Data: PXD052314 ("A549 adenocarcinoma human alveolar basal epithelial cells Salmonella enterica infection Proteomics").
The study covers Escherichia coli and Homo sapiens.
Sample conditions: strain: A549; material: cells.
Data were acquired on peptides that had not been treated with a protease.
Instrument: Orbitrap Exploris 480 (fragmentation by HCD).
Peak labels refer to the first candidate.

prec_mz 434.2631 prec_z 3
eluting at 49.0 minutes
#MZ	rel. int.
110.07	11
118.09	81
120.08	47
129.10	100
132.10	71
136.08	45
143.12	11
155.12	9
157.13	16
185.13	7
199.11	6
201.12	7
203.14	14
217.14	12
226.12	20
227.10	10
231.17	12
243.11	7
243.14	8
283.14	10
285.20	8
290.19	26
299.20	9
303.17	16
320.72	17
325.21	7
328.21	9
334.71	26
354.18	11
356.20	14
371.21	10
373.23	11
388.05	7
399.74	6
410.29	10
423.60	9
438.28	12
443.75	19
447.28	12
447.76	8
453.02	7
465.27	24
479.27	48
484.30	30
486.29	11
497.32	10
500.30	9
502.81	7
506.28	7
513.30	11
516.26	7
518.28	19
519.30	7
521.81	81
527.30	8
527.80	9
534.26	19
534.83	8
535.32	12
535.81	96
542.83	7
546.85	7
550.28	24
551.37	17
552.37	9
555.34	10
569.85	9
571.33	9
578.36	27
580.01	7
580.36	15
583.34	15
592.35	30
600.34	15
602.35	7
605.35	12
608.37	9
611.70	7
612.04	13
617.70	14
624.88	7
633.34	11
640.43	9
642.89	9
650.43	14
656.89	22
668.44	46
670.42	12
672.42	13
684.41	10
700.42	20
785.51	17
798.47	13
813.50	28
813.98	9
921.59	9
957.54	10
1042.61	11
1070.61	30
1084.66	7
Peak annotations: {"118.09": "y1 +V", "231.17": "y2 +L", "243.11": "b3 +AGN", "371.21": "b4 +K", "534.26": "b5 +Y", "633.34": "b6 +V", "443.75": "b8 2+ +PR", "479.27": "b9 2+ +A", "1070.61": "b10 +I", "535.81": "b10 2+", "592.35": "b11 2+ +L", "578.36": "y10-NH3 2+", "354.18": "b4-NH3", "516.26": "b5-H2O", "527.30": "b10-NH3 2+", "583.34": "b11-H2O 2+", "1042.61": "a10", "438.28": "int(PRAI)", "551.37": "int(PRAIL)", "136.08": "immonium Y", "527.80": "b10-NH3 2+ M+1"}
Best candidate: AGNKYVPRAILV
Certainty: 99%
Close rivals: -
Formula: C60H101N17O15
Share of listed intensity explained: 30%
Cleavages seen: 8 of 11
Observed mass: 1299.767 Da
Order not shown by the fragments: A1-N3, P7-R8